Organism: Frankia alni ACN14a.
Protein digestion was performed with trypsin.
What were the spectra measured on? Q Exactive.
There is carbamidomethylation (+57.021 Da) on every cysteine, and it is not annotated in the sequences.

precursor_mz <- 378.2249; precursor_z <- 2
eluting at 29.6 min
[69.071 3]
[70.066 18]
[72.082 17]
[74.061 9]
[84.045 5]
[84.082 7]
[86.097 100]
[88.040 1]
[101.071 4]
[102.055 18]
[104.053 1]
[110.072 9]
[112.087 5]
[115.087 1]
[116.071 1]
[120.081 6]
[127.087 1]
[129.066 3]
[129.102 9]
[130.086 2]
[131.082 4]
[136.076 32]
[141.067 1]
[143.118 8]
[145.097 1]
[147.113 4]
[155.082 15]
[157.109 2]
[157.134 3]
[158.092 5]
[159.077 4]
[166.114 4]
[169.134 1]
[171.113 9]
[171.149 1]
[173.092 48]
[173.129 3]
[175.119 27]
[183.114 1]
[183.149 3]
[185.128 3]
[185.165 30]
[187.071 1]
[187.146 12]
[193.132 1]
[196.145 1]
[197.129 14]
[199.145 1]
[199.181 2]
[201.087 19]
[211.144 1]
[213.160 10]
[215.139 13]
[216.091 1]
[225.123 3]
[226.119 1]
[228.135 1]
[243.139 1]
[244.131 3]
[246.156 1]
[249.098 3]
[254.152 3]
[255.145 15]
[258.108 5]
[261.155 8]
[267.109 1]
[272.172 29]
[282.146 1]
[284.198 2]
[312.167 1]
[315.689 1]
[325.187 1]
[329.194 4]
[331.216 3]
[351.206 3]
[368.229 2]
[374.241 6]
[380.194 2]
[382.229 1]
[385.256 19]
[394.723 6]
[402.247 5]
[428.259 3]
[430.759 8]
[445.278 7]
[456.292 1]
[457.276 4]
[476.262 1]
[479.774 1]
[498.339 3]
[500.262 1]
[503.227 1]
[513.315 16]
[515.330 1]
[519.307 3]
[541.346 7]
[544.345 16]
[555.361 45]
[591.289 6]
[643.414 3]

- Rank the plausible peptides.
  AEGLLPR - 99%

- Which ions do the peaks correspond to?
  86.097 -> immonium L/I, 173.092 -> a2, 555.361 -> y5, 272.172 -> y2, 175.119 -> y1, 385.256 -> y3, 201.087 -> b2, 70.066 -> immonium P, 102.055 -> immonium E, 255.145 -> y2-NH3, 171.113 -> internal GL, 143.118 -> internal GL-CO, 258.108 -> b3, 84.045 -> immonium E-H2O, 112.087 -> immonium R-NH3, 158.092 -> y1-NH3, 159.077 -> internal EG-CO, 183.149 -> internal LP-CO, 498.339 -> y4, 368.229 -> y3-NH3, 284.198 -> internal GLL, 157.109 -> y1-H2O, 211.144 -> internal LP, 187.071 -> internal EG

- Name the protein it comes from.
  Carbamoyl phosphate synthase large chain (carB, Q0RF81), residues 872 to 878.